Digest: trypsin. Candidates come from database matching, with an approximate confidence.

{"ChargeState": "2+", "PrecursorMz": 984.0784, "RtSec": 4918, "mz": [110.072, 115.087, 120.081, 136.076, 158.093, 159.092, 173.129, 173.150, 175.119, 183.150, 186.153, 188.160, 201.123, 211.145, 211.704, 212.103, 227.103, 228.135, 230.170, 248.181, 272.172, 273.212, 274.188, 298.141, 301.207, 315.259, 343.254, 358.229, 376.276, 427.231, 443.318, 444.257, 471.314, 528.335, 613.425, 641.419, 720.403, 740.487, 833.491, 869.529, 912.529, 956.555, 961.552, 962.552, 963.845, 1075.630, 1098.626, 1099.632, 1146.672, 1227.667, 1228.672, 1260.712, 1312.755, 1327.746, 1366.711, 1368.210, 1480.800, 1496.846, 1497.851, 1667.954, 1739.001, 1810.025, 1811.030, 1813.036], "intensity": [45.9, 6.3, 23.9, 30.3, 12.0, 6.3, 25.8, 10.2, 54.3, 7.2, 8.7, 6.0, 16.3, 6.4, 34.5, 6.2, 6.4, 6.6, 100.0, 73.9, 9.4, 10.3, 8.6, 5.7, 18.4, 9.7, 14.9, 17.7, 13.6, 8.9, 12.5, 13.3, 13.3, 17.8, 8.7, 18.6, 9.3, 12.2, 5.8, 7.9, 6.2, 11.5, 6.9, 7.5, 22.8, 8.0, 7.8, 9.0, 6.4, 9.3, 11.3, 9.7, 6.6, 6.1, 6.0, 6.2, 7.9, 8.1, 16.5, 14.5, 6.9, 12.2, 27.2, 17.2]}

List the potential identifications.
[+229.1629]-AGLGLVESVQQVLPTAR
Confidence: confident, 99%

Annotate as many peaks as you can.
y1-NH3 (158.09), y1 (175.12), int. GLG (228.14), intact tag (230.17), a1 (273.21), b1 (301.21), b2 (358.23), y4-NH3 (427.23), a3 (443.32), y4 (444.26), b3 (471.31), b4 (528.34), a5 (613.43), b5 (641.42), b6 (740.49), b7 (869.53), y8 (912.53), b8 (956.56), y10 (1098.63), y10 13C (1099.63), y11 (1227.67), y11 13C (1228.67), y14 (1496.85)

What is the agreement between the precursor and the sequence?
m/z calculated: 984.0780. Resulting error: +0.4 ppm.

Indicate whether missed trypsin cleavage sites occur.
There are none.

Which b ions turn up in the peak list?
b1, b2, b3, b4, b5, b6, b7 and b8.